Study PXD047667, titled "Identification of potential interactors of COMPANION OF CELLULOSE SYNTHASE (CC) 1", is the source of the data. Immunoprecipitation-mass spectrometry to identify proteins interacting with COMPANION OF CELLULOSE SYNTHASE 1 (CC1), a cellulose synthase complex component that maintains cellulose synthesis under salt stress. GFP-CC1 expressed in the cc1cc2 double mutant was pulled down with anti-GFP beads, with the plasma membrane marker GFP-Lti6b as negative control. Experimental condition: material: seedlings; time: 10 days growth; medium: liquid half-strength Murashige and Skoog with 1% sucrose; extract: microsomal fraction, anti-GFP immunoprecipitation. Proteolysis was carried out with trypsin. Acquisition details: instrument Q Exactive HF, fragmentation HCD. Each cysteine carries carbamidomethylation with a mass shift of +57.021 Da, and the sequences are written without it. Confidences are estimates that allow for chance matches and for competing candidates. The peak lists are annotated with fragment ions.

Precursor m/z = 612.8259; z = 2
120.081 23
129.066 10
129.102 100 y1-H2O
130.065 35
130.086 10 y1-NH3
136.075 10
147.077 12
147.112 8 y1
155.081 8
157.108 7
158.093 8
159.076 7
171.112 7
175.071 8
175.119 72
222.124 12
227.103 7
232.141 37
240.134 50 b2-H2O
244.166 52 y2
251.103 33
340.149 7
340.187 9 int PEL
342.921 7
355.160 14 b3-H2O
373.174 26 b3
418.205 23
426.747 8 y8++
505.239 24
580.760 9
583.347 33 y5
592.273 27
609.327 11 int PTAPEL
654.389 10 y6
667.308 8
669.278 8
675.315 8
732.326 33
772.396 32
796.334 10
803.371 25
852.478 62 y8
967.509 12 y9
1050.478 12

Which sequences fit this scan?
EKDPTAPELPK
Probability correct: 99%

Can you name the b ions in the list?
b3.

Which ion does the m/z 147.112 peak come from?
The ion y1 gives the peak at m/z 147.112; it corresponds to the last residue (K), charge 1+.